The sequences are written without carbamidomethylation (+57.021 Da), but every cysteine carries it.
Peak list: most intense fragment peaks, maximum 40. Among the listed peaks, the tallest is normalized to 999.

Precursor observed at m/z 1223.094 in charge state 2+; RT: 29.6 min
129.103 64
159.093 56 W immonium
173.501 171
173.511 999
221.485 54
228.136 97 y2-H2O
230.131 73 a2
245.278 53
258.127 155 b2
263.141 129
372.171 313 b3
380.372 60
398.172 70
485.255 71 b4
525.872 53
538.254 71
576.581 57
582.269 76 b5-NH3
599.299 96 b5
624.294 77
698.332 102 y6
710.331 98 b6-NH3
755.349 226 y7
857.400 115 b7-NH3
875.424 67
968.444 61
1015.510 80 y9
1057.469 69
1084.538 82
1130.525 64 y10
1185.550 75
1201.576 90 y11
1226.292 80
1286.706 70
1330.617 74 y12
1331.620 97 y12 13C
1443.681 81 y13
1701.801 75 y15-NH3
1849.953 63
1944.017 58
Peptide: AWNLNQFQIEADFIGHNSNIN (99%)
Mods: none | Chemical formula: C109H157N31O34 | Calculated monoisotopic mass: 2444.1509 Da | Bond coverage: 11 of 20 | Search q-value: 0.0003 | From protein: Small ribosomal subunit protein RACK1 (ASC1, P38011) | Position in protein: 180-200 | Organism: Saccharomyces cerevisiae | Observed mass: 2444.173 Da | Termini: one end was not made by the enzyme | Residues the ladder does not order: A1-W2, Q6-Q8, F13-I14, H16-N21

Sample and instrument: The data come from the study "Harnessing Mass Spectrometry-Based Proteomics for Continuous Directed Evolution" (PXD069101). The biological source of the sample is Saccharomyces cerevisiae. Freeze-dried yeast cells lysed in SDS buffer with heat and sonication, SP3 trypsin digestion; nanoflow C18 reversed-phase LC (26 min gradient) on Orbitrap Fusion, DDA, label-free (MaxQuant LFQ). Conditions of this sample: method: nano C18 LC, Orbitrap Fusion DDA, label-free. enzyme=trypsin. Fragmentation type: HCD.